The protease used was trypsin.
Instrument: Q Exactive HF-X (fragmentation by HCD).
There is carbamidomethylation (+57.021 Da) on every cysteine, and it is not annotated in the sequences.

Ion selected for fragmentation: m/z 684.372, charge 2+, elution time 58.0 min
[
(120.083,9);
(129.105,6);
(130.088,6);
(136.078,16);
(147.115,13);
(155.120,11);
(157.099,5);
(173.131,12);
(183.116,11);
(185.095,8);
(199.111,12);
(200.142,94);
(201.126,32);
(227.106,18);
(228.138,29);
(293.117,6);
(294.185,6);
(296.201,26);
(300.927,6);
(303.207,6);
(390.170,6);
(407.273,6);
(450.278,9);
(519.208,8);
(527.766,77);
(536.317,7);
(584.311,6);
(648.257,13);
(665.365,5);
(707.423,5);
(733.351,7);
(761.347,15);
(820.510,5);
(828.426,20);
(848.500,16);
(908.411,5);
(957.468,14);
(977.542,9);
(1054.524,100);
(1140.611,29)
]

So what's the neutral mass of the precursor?
In daltons, 1366.729, from (m/z − 1.00728) × 2.

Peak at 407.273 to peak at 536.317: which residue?
The spacing of 129.044 matches glutamate (E), whose residue mass is 129.043.

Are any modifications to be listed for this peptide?
No modifications to list.

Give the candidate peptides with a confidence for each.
{"LSIPEYEELFK": "99%"}

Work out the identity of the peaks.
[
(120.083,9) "Imm-F";
(129.105,6) "y1-H2O";
(130.088,6) "y1-NH3";
(136.078,16) "Imm-Y";
(147.115,13) "y1";
(155.120,11) "?";
(157.099,5) "?";
(173.131,12) "a2";
(183.116,11) "b2-H2O";
(185.095,8) "?";
(199.111,12) "PE-CO internal";
(200.142,94) "?";
(201.126,32) "b2";
(227.106,18) "PE internal";
(228.138,29) "?";
(293.117,6) "EY internal";
(294.185,6) "y2";
(296.201,26) "b3-H2O";
(300.927,6) "?";
(303.207,6) "?";
(390.170,6) "PEY internal";
(407.273,6) "y3";
(450.278,9) "?";
(519.208,8) "?";
(527.766,77) "y8 2+";
(536.317,7) "y4";
(584.311,6) "y9 2+";
(648.257,13) "PEYEE internal";
(665.365,5) "y5";
(707.423,5) "?";
(733.351,7) "?";
(761.347,15) "PEYEEL internal";
(820.510,5) "?";
(828.426,20) "y6";
(848.500,16) "?";
(908.411,5) "?";
(957.468,14) "y7";
(977.542,9) "?";
(1054.524,100) "y8";
(1140.611,29) "?"
]

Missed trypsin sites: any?
Missed sites: 0.

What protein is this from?
Hydroxymethylglutaryl-CoA synthase (mvaS, A0A1D2L756, Brochothrix thermosphacta), residues 342 to 352.

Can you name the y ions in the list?
y1, y2, y3, y4, y5, y6, y7, y8 and y9.

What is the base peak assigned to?
m/z 1054.524 = y8; the last 8 residues (PEYEELFK), charge 1+.